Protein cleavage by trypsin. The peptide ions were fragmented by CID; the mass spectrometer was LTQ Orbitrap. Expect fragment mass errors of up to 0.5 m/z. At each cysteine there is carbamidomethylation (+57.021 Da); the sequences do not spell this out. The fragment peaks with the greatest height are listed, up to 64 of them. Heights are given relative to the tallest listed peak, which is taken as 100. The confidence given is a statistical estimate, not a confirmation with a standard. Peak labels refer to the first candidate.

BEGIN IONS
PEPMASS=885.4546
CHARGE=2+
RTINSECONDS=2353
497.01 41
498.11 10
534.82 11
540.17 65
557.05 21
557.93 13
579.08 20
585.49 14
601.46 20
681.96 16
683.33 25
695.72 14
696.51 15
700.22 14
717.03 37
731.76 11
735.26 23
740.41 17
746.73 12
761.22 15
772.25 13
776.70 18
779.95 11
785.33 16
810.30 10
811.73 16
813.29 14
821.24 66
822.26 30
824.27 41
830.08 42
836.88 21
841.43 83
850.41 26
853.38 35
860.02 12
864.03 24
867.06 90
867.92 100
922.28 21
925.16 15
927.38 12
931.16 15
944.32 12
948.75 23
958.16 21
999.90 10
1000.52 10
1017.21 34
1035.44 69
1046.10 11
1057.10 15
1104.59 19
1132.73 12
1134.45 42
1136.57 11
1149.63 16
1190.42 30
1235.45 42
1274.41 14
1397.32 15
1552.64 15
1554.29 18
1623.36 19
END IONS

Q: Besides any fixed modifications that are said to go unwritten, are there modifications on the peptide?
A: Negative.

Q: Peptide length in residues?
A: It has 16 residues.

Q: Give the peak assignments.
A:
- y7, 821.24
- y8 +T, 922.28
- y9 +L, 1035.44
- y10 +V, 1134.45
- y11 +T, 1235.45
- y14^2+ +ASV, 746.73
- b7, 735.26
- b12, 1274.41
- b14 +DY, 1552.64
- y7 isotope, 822.26

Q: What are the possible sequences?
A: NYASVTVLTDPIDYAK, confident, 99%

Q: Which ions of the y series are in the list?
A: y7, y8, y9, y10, y11 and y14.

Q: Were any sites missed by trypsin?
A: No site was missed.

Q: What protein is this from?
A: Bifunctional purine biosynthesis protein PurH (purH, A0A2T5III6), residues 136 to 151.